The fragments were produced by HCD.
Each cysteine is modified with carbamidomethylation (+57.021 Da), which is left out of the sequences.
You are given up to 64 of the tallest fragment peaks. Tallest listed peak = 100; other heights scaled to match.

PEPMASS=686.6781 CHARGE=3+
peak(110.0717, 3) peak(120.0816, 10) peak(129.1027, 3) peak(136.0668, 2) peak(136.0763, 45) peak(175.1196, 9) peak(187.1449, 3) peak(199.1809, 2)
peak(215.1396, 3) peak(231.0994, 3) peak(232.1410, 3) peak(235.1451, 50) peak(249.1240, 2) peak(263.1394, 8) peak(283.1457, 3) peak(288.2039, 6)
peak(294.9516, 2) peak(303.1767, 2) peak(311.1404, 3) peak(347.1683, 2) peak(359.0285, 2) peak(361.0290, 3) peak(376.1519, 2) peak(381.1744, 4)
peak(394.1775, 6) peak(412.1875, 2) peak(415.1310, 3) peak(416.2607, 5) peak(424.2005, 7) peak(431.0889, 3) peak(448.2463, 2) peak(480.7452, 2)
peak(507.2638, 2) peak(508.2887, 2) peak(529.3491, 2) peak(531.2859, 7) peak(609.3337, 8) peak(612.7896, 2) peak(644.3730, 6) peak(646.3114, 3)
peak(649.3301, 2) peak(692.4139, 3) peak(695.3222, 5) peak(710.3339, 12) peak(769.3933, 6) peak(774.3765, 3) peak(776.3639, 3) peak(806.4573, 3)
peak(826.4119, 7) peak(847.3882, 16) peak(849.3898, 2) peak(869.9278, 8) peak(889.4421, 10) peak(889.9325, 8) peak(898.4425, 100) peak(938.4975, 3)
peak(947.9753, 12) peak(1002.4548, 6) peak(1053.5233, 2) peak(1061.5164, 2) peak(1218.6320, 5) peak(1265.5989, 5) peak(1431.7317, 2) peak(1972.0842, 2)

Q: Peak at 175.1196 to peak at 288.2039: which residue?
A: The peaks are 113.0843 apart, matching leucine or isoleucine (L/I) with residue mass 113.0841.

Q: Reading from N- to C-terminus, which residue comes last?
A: Arginine [R].

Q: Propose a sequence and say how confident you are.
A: YVGSNYRPSFLQDNELR - 0.99

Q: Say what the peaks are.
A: 120.0816 = Imm-F, 136.0763 = Imm-Y, 175.1196 = y1, 235.1451 = a2, 263.1394 = b2, 288.2039 = y2, 412.1875 = b7-17(2+), 531.2859 = y4, 646.3114 = y5, 769.3933 = y12(2+), 774.3765 = y6, 826.4119 = y13(2+), 869.9278 = y14(2+), 889.4421 = y15-18(2+), 889.9325 = y15-17(2+), 898.4425 = y15(2+), 947.9753 = y16(2+)

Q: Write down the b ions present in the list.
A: b2.

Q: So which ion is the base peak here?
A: That peak, m/z 898.4425, is y15(2+): the last 15 residues (GSNYRPSFLQDNELR), charge 2+.

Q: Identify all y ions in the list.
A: y1, y2, y4, y5, y6, y12, y13, y14, y15 and y16.

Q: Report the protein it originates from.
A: Basic helix-loop-helix ARNT-like protein 2 (BMAL2, Q8WYA1), residues 167 to 183.